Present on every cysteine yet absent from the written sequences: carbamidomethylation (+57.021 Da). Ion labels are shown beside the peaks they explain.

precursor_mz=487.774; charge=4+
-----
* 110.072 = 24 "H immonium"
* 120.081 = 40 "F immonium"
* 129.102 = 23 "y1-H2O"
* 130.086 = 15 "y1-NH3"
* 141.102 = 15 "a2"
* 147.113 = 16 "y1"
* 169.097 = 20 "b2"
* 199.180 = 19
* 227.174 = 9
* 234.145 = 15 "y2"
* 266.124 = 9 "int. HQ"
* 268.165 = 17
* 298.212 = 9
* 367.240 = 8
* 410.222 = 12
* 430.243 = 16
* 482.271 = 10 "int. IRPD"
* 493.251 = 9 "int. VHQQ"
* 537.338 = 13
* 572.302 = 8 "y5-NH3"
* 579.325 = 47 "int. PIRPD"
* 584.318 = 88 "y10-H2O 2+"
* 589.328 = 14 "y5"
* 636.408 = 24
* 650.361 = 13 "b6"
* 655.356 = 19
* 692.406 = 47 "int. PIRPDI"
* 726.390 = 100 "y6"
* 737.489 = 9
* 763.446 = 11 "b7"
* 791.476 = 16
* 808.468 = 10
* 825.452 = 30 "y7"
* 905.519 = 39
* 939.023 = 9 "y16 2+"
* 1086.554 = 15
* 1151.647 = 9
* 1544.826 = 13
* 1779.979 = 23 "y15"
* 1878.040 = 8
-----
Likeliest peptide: APIRPDIVNFVHQQVSK
Match confidence: 99%
Mods: none
Theoretical neutral mass: 1947.0690 Da
Intensity explained: 69%
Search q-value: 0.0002
From protein: 60S ribosomal protein L4 (LOC408526, A0A7M7MUI0)
Protein's organism: Apis mellifera
Neutral mass: 1947.067 Da

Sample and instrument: The sample analysed here came from Apis mellifera. The protein sample was treated with trypsin for digestion. Spectra were acquired on Q Exactive.